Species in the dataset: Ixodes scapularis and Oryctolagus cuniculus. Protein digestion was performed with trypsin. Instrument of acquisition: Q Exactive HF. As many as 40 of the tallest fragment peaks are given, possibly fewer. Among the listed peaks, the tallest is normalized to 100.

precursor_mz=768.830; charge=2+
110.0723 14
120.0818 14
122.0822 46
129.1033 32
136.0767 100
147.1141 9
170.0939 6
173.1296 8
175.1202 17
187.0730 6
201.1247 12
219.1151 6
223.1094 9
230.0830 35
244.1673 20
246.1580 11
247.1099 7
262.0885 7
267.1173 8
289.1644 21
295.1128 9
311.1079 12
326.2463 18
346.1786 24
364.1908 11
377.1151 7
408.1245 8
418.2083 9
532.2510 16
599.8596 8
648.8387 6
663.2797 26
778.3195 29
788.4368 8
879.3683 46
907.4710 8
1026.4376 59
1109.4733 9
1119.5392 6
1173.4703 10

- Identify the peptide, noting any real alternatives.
  LSYM(+15.99)FTDMNEGGR (very strong)

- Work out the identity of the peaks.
  immonium F = 120.0818 | immonium Y = 136.0767 | a2 = 173.1296 | y1 = 175.1202 | internal EG = 187.0730 | b2 = 201.1247 | internal M(+15.99)F-CO = 267.1173 | y3 = 289.1644 | internal M(+15.99)F = 295.1128 | internal YM(+15.99) = 311.1079 | b3-H2O = 346.1786 | b3 = 364.1908 | y4 = 418.2083 | y5 = 532.2510 | y7 = 778.3195 | y8 = 879.3683 | y9 = 1026.4376 | y10-CH4SO = 1109.4733 | y10 = 1173.4703